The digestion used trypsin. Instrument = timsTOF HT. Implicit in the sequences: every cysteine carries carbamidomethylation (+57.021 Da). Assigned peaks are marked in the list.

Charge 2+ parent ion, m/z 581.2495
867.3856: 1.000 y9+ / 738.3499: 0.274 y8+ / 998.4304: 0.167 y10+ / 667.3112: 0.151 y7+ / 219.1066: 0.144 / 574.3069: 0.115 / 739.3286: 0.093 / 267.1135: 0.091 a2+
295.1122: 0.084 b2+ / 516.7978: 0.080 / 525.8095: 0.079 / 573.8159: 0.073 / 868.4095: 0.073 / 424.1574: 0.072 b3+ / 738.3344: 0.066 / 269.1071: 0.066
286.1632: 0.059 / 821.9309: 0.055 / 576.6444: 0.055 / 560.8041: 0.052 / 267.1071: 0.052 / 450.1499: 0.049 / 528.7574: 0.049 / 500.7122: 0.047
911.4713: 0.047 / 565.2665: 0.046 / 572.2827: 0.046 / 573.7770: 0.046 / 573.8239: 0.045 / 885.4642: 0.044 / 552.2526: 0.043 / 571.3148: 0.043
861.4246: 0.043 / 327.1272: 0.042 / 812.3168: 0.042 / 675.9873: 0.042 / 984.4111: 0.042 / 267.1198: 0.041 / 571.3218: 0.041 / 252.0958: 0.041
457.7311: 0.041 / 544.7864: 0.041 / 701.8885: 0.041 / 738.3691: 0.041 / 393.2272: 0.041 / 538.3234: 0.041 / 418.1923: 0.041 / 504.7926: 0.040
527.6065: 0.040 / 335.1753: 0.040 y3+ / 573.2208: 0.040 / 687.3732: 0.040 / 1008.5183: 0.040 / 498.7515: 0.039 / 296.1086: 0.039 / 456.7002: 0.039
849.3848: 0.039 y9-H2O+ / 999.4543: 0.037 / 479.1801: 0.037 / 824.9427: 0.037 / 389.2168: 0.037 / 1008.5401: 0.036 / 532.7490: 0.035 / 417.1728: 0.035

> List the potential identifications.
YMEASGTSGMK
P(correct): 0.99

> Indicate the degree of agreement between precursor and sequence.
Calculated m/z 581.2494 implies an error of +0.2 ppm.

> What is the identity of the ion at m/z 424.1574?
For m/z 424.1574, the assignment is b3+: the first 3 residues (YME), charge 1+.

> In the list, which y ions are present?
y3, y7, y8, y9 and y10.